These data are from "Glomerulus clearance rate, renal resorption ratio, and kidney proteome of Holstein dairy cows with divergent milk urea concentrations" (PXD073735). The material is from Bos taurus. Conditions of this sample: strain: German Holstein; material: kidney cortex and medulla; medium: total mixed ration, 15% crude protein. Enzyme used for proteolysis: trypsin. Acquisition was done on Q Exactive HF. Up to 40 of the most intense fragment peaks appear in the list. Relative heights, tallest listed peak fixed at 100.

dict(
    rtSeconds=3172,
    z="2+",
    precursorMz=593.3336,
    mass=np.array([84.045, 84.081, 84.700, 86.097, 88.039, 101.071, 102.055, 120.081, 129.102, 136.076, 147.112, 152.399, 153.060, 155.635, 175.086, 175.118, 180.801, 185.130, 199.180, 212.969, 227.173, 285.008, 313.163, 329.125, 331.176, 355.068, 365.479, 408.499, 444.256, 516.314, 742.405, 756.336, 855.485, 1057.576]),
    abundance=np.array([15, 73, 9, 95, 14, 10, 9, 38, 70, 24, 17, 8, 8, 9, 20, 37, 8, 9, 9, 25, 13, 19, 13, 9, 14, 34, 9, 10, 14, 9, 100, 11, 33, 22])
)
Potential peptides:
  KW(+15.99)LPELVER [very likely]
Mods: oxidation on W2
Molecular formula: C55H88N14O15
Calculated monoisotopic mass: 1184.6554 Da
Share of listed intensity explained: 53%
Backbone bonds with an ion: 5 of 8
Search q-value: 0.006
Source protein: Methylmalonate-semialdehyde/malonate-semialdehyde dehydrogenase [acylating], mitochondrial (ALDH6A1, Q07536)
Location: 333-341
Protein's organism: Bos taurus
Fragment assignments: 742.405 [y6]; 86.097 [immonium L/I]; 84.081 [immonium K-17]; 175.118 [y1]; 855.485 [y7]; 1057.576 [y8]; 84.045 [immonium E-18]; 331.176 [b2]; 444.256 [b3]; 313.163 [b2-18]; 516.314 [y4]; 102.055 [immonium E]